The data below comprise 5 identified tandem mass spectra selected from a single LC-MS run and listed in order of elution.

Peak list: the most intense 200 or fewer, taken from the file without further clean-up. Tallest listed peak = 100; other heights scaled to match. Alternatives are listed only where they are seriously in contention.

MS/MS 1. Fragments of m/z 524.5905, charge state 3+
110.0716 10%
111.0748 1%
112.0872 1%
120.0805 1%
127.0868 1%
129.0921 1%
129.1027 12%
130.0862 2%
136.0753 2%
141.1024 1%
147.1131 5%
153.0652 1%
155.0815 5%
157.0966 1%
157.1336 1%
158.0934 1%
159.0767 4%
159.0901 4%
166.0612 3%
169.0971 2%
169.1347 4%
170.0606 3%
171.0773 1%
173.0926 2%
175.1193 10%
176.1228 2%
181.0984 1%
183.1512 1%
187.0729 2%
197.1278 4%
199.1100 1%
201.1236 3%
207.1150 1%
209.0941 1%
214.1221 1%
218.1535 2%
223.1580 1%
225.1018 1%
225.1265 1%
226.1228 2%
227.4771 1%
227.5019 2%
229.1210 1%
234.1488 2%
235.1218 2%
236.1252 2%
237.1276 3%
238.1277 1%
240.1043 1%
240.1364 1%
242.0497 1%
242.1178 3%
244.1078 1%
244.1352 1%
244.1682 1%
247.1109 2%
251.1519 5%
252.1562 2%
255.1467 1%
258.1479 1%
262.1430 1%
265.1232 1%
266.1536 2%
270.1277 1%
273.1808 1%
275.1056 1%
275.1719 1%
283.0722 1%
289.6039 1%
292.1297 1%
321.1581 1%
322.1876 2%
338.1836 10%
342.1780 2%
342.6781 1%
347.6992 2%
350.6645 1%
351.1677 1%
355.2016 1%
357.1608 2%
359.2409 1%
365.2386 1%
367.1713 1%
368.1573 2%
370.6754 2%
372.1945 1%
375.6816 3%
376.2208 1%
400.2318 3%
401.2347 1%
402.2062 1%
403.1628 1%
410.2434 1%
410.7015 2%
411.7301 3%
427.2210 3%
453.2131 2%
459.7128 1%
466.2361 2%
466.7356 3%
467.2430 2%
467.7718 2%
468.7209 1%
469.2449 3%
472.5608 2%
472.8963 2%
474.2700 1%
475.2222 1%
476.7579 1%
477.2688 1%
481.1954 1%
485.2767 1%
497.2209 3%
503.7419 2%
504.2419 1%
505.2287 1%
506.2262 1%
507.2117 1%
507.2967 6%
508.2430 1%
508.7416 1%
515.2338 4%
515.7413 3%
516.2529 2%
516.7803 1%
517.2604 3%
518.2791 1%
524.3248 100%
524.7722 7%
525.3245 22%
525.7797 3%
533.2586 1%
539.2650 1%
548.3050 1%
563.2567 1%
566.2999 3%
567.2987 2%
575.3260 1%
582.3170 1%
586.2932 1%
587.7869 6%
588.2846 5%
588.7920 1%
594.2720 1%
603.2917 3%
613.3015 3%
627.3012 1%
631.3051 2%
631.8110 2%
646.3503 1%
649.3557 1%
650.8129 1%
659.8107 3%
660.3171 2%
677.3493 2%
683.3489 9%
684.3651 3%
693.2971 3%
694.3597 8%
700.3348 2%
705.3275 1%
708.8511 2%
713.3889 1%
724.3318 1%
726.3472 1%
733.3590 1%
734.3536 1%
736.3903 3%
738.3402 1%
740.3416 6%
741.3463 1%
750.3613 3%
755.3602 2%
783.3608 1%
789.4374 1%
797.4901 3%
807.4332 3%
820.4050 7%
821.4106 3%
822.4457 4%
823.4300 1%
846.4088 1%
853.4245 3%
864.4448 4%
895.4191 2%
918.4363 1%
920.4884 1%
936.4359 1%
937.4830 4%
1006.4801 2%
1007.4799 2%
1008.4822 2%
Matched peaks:
y(1)+ +R 175.12
y(4)+ +GAP 400.23
y(6)+ +AD 586.29
y(7)+ +P 683.35
y(7)++ 342.18
y(8)+ +H 820.41
y(8)++ 410.70
y(9)++ +E 475.22
y(10)+ +G 1006.48
y(10)++ 503.74
y(11)++ +A 539.27
y(12)++ +P 587.79
y(13)++ +S 631.31
y(14)++ +G 659.81
y(15)+++ +P 472.56
b(2)+ +GV 157.10
b(7)+ 566.30
y(1)-NH3+ 158.09
y(2)-NH3+ 255.15
y(14)-H2O++ 650.81
b(9)-H2O+ 734.35
a(2)+ 129.10
immonium H 110.07
immonium R-NH3 112.09
immonium H M+1 111.07
y(1)+ M+1 176.12
y(7)++ M+1 342.68
y(4)+ M+1 401.23
y(15)+++ M+1 472.90
y(10)++ M+1 504.24
b(7)+ M+1 567.30
y(12)++ M+1 588.28
y(12)++ M+2 588.79
y(13)++ M+1 631.81
y(14)++ M+1 660.32
y(8)+ M+1 821.41
Leading candidate: GVPGSPAGEHPADGAPR
ID confidence: 99%
Modifications: none
Theoretical neutral mass: 1570.7488 Da
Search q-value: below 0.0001

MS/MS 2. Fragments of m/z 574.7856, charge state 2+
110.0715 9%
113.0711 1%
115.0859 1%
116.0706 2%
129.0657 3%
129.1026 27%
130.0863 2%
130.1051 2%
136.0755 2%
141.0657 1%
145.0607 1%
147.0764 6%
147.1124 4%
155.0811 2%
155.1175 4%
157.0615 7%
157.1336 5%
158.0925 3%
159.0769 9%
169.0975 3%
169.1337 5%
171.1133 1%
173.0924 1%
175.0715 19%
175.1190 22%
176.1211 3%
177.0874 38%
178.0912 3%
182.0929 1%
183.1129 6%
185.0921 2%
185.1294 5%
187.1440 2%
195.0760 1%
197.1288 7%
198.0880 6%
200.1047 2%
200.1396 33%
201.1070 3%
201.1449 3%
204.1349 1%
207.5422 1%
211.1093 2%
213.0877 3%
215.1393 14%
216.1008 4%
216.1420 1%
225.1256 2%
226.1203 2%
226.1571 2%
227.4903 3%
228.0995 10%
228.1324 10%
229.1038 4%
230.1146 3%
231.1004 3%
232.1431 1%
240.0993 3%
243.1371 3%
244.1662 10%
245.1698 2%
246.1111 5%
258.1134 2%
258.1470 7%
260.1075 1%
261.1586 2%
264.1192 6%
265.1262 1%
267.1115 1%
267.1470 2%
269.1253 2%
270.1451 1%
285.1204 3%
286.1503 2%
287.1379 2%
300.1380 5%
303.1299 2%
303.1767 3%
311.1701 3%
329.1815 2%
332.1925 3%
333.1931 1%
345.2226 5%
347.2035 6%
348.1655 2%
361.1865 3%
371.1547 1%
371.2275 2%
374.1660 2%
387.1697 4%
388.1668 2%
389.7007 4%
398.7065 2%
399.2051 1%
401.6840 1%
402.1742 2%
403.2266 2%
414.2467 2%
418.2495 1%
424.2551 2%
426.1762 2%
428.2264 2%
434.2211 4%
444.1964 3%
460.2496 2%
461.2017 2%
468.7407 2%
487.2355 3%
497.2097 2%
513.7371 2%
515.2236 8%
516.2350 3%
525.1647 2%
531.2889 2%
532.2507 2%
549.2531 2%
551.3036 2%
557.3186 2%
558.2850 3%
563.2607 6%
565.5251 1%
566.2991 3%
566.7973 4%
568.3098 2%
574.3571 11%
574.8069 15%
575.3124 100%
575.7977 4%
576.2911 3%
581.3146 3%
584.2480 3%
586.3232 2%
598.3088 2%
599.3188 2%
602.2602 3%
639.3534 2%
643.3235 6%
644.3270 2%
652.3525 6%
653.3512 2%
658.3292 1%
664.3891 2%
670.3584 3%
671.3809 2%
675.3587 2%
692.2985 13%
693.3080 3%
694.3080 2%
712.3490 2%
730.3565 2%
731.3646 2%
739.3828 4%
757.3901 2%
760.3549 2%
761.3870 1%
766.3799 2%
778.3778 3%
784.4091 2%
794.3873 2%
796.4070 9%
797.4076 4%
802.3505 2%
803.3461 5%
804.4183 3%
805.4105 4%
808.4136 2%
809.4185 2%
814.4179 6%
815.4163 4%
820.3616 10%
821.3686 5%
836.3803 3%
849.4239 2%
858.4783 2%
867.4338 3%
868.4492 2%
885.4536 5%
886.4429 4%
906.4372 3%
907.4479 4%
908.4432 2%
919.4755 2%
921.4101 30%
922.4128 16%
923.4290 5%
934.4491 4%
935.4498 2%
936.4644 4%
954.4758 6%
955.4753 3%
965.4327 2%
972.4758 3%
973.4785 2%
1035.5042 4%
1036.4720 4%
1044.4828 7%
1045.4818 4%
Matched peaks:
y(2)+ +SA 177.09
y(3)+ +S 264.12
y(10)+ 906.44
b(2)+ +EL 243.14
b(3)+ +K 371.23
b(6)+ +PMA 670.36
b(7)+ +S 757.39
b(8)+ +G 814.42
b(9)+ +A 885.45
b(10)+ +S 972.48
y(2)-H2O+ 159.08
y(3)-H2O+ 246.11
y(5)-H2O+ 374.17
y(6)-H2O+ 461.20
b(2)-H2O+ 225.13
b(5)-H2O+ 581.31
b(6)-H2O+ 652.35
b(7)-H2O+ 739.38
b(8)-H2O+ 796.41
b(8)-H2O++ 398.71
b(9)-H2O+ 867.43
b(9)-H2O++ 434.22
b(10)-H2O+ 954.48
a(2)+ 215.14
internal-ASGA 287.14
internal-PMA 300.14
internal-SGAS 303.13
internal-PMAS 387.17
y(2)+ M+1 178.09
a(2)+ M+1 216.14
b(8)-H2O++ M+1 399.21
b(6)-H2O+ M+1 653.35
b(8)-H2O+ M+1 797.41
b(8)+ M+1 815.42
b(10)-H2O+ M+1 955.48
b(10)+ M+1 973.48
Leading candidate: ELKPMASGASSA
ID confidence: 99%
Modifications: none
Theoretical neutral mass: 1147.5543 Da
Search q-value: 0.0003

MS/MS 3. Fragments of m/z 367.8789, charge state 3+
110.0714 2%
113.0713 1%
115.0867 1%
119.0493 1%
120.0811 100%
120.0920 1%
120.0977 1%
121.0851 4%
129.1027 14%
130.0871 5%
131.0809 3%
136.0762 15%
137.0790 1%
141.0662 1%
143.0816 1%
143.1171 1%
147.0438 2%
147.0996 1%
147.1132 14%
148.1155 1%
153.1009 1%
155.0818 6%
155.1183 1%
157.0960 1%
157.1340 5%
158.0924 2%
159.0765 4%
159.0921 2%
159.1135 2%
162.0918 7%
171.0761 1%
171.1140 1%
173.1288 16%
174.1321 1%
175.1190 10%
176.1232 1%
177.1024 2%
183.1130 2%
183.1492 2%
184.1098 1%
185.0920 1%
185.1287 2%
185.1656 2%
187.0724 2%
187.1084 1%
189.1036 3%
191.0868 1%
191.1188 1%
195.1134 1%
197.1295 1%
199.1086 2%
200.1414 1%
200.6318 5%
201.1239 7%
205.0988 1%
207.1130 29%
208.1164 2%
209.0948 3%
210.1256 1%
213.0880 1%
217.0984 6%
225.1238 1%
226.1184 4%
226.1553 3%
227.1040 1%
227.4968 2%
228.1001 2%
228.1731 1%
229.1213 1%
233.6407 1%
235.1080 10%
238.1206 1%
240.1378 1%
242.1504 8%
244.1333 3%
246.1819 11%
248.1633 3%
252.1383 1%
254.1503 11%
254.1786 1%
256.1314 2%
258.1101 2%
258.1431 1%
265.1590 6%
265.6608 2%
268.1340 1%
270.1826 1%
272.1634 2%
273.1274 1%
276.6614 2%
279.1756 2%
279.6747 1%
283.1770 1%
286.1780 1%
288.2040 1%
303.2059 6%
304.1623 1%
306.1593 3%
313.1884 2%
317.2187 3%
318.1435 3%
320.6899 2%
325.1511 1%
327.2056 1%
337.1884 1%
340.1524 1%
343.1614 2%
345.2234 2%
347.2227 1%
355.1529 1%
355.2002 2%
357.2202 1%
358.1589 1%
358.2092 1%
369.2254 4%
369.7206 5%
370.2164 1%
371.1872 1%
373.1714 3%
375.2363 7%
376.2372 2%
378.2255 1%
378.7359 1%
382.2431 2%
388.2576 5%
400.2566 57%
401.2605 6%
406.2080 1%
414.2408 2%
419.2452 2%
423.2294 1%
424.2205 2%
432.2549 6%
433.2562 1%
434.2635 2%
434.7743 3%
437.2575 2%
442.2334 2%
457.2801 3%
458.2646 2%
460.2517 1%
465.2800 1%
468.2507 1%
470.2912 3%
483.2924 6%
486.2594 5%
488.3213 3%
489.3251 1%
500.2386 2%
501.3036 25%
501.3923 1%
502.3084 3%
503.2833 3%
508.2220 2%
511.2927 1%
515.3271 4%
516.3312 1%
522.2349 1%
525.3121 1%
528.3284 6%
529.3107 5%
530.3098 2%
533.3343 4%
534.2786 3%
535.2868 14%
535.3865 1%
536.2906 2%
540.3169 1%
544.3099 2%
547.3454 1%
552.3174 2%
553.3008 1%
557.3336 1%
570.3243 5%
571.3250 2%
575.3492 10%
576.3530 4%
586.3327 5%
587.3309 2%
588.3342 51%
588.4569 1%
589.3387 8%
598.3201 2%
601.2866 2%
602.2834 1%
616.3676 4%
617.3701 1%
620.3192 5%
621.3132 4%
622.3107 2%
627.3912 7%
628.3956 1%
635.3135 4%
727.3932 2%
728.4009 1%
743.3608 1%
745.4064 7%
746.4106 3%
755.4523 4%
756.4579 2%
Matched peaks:
y(1)+ +K 147.11
y(2)+ +V 246.18
y(3)+ +A 317.22
y(3)++ 159.11
y(4)+ +A 388.26
y(5)+ +D 503.28
y(6)+ +L 616.37
y(7)+ +E 745.41
y(8)++ +K 437.26
b(2)+ +LD 229.12
b(4)+ +KE 486.26
y(1)-H2O+ 129.10
y(1)-NH3+ 130.09
y(2)-H2O+ 228.17
y(7)-H2O+ 727.39
b(4)-H2O+ 468.25
a(2)+ 201.12
a(4)+ 458.26
y(1)+ M+1 148.12
y(6)+ M+1 617.37
y(7)-H2O+ M+1 728.40
y(7)+ M+1 746.41
Leading candidate: LDKELDAAVK
ID confidence: 90%
Modifications: none
Theoretical neutral mass: 1100.6077 Da
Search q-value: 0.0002

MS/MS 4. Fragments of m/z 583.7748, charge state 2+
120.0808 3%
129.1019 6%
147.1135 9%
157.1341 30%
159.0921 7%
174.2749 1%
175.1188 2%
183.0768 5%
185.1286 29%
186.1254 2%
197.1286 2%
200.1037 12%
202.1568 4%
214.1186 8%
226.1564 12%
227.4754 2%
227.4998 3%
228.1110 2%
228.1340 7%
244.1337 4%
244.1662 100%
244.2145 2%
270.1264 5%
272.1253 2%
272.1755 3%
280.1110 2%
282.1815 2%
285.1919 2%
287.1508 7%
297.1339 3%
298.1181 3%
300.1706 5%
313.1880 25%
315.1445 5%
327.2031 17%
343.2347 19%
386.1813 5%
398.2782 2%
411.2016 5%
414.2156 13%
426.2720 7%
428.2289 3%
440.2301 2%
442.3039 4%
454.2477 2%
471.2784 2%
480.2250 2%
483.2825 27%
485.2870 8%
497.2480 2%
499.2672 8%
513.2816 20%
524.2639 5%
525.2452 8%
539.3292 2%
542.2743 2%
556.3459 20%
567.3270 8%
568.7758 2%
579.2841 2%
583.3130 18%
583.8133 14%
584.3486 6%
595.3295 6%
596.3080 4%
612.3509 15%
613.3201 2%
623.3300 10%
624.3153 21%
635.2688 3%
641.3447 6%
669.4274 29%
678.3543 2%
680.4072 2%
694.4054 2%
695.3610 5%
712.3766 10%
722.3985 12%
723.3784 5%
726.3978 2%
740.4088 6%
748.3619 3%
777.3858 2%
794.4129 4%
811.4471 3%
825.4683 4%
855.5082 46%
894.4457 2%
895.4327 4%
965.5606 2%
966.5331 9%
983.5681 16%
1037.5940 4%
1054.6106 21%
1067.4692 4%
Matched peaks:
y(1)+ +R 175.12
y(4)+ +NWC(+57.02) 635.27
y(5)+ +L 748.36
y(6)+ +F 895.43
y(8)+ +GD 1067.47
b(3)+ +VGD 272.13
y(8)-H2O++ 525.25
a(2)+ 129.10
a(3)+ 244.13
immonium F 120.08
immonium W 159.09
Leading candidate: VGDFLNWC(+57.02)R
ID confidence: 90%
Modifications: carbamidomethylation on C8
Theoretical neutral mass: 1165.5339 Da
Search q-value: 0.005
Further peaks fit a co-eluting peptide: IAQWLNVVPK/2 at m/z 584.35, with y(1)+ 147.11, b(2)+ 185.13, y(2)+ 244.17, b(3)+ 313.19, y(3)+ 343.23, y(4)+ 442.30, b(4)+ 499.27, y(5)+ 556.35, b(5)+ 612.35, y(6)+ 669.43, b(6)+ 726.40, b(7)+ 825.47, y(7)+ 855.51, y(8)+ 983.57, y(9)+ 1054.61

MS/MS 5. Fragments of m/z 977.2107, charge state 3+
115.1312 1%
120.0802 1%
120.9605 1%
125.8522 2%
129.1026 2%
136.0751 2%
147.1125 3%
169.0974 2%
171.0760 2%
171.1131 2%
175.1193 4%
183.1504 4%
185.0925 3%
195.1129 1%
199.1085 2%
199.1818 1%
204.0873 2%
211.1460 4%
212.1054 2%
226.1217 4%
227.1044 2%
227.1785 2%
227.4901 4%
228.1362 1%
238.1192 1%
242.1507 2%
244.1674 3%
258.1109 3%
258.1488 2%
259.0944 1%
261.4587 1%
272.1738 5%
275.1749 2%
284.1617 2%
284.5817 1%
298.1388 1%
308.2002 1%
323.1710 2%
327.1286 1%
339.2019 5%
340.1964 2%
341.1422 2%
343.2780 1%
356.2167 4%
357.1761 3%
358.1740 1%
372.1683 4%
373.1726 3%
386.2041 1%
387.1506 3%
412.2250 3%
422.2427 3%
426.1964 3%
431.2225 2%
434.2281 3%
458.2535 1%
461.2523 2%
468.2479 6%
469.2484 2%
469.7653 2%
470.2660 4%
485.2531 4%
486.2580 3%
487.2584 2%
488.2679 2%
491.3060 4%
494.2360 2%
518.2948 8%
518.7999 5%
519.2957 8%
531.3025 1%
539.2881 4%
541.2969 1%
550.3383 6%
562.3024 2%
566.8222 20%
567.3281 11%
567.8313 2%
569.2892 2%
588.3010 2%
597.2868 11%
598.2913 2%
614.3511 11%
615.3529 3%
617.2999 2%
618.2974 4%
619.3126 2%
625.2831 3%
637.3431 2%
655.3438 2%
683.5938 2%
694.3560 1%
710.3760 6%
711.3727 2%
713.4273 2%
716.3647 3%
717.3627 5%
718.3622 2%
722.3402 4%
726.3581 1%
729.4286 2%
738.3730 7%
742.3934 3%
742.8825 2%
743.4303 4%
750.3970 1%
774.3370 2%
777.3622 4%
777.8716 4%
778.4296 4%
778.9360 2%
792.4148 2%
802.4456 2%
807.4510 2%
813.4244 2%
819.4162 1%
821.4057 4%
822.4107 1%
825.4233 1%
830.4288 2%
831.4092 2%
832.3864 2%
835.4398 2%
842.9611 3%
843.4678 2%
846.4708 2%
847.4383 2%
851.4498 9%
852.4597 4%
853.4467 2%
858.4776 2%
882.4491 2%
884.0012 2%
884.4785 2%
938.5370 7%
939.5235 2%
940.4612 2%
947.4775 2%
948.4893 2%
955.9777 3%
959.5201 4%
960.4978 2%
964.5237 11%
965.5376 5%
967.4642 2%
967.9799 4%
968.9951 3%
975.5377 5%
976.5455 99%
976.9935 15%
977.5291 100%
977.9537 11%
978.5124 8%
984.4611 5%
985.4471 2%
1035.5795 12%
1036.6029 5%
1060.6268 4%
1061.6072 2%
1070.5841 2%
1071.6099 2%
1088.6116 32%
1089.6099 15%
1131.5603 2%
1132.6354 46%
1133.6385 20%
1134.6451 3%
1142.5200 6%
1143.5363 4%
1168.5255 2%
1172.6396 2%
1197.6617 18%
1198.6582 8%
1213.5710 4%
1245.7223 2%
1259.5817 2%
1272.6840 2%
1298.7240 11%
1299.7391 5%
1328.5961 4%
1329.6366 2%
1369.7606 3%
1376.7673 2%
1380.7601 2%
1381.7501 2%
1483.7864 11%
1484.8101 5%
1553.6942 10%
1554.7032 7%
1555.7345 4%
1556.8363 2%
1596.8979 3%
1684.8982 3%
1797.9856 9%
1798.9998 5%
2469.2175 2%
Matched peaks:
y(1)+ +K 147.11
y(2)+ +Q 275.17
y(5)+ +PIE 614.35
y(6)+ +V 713.43
y(8)+ +PQ 938.54
y(8)++ 469.77
y(9)+ +P 1035.58
y(9)++ 518.29
y(10)+ +P 1132.64
y(10)++ 566.82
y(11)+ +L 1245.72
b(4)+ 340.20
b(6)+ +PL 550.34
b(10)+ 975.54
b(10)++ 488.27
b(11)+ +I 1088.61
b(15)++ 778.43
b(16)+ +E 1684.90
b(16)++ 842.96
b(17)+ +L 1797.99
y(1)-H2O+ 129.10
y(2)-NH3+ 258.15
y(3)-H2O+ 386.20
y(8)-NH3++ 461.25
b(2)-NH3+ 169.10
b(3)-NH3+ 226.12
b(4)-NH3+ 323.17
b(11)-H2O+ 1070.58
internal-GGP 212.11
internal-PPL 308.20
internal-LPQ 339.20
internal-QEE 387.15
internal-PPQV 422.24
internal-PQEA 426.20
internal-LPQE 468.25
internal-PPPQV 519.30
internal-PLQEE 597.29
internal-PLQEEL 710.38
internal-LPQE M+1 469.25
y(9)++ M+1 518.80
y(10)++ M+1 567.33
y(10)++ M+2 567.83
internal-PLQEE M+1 598.29
y(5)+ M+1 615.35
internal-PLQEEL M+1 711.37
b(15)++ M+1 778.94
b(16)++ M+1 843.47
b(11)+ M+1 1089.61
y(10)+ M+1 1133.64
y(10)+ M+2 1134.65
b(17)+ M+1 1799.00
Leading candidate: KGGPPLPQEAIPLQEELPPPQVPIEQK
ID confidence: 90%
Modifications: none
Theoretical neutral mass: 2928.5961 Da
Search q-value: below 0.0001

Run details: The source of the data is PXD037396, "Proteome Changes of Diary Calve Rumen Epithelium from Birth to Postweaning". Biological source: Bos taurus. Sample conditions: strain: Holstein; material: rumen epithelium. Protease for the digest: trypsin. The fragmentation method was HCD, and the measurements were made on Q Exactive HF.